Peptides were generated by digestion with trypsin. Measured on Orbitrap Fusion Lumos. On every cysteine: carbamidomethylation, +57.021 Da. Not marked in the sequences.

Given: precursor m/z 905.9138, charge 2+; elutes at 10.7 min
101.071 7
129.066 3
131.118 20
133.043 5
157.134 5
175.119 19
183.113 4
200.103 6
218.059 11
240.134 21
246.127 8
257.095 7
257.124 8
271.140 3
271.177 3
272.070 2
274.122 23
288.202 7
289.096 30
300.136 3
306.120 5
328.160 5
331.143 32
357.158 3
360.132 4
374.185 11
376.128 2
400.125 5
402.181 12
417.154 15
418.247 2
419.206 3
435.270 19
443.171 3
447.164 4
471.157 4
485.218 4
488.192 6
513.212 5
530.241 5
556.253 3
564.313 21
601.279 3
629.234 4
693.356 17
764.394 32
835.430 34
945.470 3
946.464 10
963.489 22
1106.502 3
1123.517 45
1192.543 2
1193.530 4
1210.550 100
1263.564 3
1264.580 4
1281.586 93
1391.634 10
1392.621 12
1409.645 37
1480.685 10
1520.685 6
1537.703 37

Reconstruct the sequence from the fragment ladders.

For the precursor at m/z 905.9138 in charge state 2+, the neutral mass is 1809.813 Da.

y series | from C-terminus | start H2O + H+ (19.018):
y1 175.119: +156.101 = R
y2 288.202: +113.083 = L/I
y3 435.270: +147.068 = F
y4 564.313: +129.043 = E
y5 693.356: +129.043 = E
y6 764.394: +71.038 = A
y7 835.430: +71.036 = A
y8 963.489: +128.059 = Q
y9 1123.517: +160.028 = C(+57.02)
y10 1210.550: +87.033 = S
y11 1281.586: +71.036 = A
y12 1409.645: +128.059 = Q
y13 1480.685: +71.040 = A
y14 1537.703: +57.018 = G
Remaining mass between the last y ion and MH+: 273.12 = a gap, perhaps C(+57.02) + L/I, or S + W

b series, N-terminal end first, starting from the mass of a proton (1.007):
b2 274.122: +273.115 = a gap, perhaps C(+57.02) + L/I, or S + W
b3 331.143: +57.021 = G
b4 402.181: +71.038 = A
b5 530.241: +128.060 = Q
b6 601.279: +71.038 = A

Putting the steps together: <273.115>GAQASCQAAEEFLR. This is not a full sequence. Any L could be I.

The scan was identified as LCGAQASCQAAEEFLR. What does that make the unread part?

The gap of 273.115 is LC(cam), calculated 273.115.
Calculated mass 1809.814 Da; observed 1809.813 Da.

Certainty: high, 99%
Interpreted peaks: 101.071 is immonium Q, 129.066 is internal GA, 133.043 is immonium C(cam), 175.119 is y1, 200.103 is internal AQ, 218.059 is internal CG, 246.127 is a2, 257.124 is internal GAQ, 271.140 is internal AQA, 271.177 is y2-NH3, 274.122 is b2, 288.202 is y2, 289.096 is internal CQ, 328.160 is internal GAQA, 331.143 is b3, 360.132 is internal CQA, 374.185 is a4, 376.128 is internal SCQ, 402.181 is b4, 417.154 is internal CGAQ, 418.247 is y3-NH3, 435.270 is y3, 447.164 is internal QASC, 513.212 is b5-NH3, 530.241 is b5, 564.313 is y4, 601.279 is b6, 693.356 is y5, 764.394 is y6, 835.430 is y7, 945.470 is y8-H2O, 946.464 is y8-NH3, 963.489 is y8, 1123.517 is y9, 1192.543 is y10-H2O, 1193.530 is y10-NH3, 1210.550 is y10, 1281.586 is y11, 1391.634 is y12-H2O, 1392.621 is y12-NH3, 1409.645 is y12, 1480.685 is y13, 1520.685 is y14-NH3, 1537.703 is y14